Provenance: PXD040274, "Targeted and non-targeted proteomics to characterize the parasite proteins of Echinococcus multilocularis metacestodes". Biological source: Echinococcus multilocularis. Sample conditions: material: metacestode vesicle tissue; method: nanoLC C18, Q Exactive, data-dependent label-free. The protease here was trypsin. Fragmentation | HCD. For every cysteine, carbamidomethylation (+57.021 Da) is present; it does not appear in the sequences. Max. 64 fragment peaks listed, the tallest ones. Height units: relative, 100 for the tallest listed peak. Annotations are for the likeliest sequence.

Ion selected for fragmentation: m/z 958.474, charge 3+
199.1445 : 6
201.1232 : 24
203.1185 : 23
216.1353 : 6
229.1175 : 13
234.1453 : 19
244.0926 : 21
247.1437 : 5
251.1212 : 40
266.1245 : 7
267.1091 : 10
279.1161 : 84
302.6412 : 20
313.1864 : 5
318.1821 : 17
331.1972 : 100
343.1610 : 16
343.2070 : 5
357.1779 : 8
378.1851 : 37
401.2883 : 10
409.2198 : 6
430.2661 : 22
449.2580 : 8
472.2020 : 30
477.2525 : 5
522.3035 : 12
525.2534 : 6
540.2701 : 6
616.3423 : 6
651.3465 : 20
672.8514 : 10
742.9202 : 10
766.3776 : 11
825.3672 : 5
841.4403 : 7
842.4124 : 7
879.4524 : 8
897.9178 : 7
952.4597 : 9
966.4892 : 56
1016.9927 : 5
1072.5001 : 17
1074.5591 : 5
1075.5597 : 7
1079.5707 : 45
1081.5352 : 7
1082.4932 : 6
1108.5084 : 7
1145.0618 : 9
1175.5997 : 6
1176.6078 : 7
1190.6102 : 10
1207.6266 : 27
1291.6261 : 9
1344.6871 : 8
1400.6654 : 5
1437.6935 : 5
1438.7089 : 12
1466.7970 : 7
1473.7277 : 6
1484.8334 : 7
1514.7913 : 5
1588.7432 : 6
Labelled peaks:
966.4892: y8
1079.5707: y9
472.2020: b4
1207.6266: y10
201.1232: a2
651.3465: y5
1072.5001: y18-NH3^2
343.1610: b3
229.1175: b2
522.3035: y4
766.3776: y6
1190.6102: y10-NH3
672.8514: y11^2
952.4597: y16^2
1145.0618: y19^2
879.4524: y7
357.1779: int(LNE)
1344.6871: y11
841.4403: b7
897.9178: b15^2
409.2198: y3
1473.7277: y12
1588.7432: y13
1016.9927: y17^2
1400.6654: b12
825.3672: b14-NH3^2
Ranked matches:
1) DLNELKQELAMDEHQISLDELYAR (99%)
Chemical formula: C123H197N33O44S
Bond coverage: 17 of 23
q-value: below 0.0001
Species: Echinococcus multilocularis